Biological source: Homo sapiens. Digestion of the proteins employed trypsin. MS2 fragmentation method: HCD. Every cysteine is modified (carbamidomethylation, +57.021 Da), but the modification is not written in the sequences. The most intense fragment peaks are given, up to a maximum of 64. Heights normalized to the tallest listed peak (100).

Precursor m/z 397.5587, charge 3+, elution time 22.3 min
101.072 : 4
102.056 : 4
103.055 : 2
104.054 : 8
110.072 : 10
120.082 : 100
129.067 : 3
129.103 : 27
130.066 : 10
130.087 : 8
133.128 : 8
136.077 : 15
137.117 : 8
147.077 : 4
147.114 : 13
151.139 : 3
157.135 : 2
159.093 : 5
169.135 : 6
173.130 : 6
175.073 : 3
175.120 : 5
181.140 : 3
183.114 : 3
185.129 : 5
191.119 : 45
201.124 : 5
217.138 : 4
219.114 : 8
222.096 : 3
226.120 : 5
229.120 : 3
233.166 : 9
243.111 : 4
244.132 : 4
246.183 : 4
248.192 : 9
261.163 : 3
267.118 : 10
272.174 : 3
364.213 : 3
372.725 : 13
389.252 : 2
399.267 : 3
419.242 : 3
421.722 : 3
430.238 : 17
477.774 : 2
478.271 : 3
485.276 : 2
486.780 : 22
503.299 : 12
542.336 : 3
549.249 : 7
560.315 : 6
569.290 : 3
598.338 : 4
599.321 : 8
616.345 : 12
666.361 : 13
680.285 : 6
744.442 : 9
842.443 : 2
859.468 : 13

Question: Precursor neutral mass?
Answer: That works out to 1189.654 Da: (m/z − 1.00728) × 3.

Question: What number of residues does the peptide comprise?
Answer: It has 10 residues.

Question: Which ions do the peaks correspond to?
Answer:
* 147.114 = y1 +K
* 246.183 = y2 +V
* 616.345 = y5 +QNQ
* 744.442 = y6 +K
* 372.725 = y6++
* 859.468 = y7 +D
* 430.238 = y7++
* 486.780 = y8++ +L
* 560.315 = y9++ +F
* 219.114 = b2 +AF
* 129.103 = y1-H2O
* 130.087 = y1-NH3
* 599.321 = y5-NH3
* 364.213 = y6-NH3++
* 842.443 = y7-NH3
* 421.722 = y7-NH3++
* 477.774 = y8-H2O++
* 478.271 = y8-NH3++
* 191.119 = a2
* 201.124 = int(LD-CO)
* 229.120 = int(LD)
* 233.166 = int(FL-CO)
* 243.111 = int(QN)
* 244.132 = int(DK)
* 261.163 = int(FL)
* 485.276 = int(LDKQ)
* 101.072 = Q immonium
* 120.082 = F immonium

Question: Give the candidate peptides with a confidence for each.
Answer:
#1 AFLDKQNQVK, firm

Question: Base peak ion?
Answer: m/z 120.082 is labelled F immonium, which refers to the immonium ion of phenylalanine.

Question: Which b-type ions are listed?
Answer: b2.

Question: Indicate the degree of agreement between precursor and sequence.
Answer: Using the theoretical m/z of 397.5558, one obtains an error of +7.3 ppm.

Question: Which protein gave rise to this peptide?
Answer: Integrin alpha-4 (ITGA4, P13612), residues 237 to 246.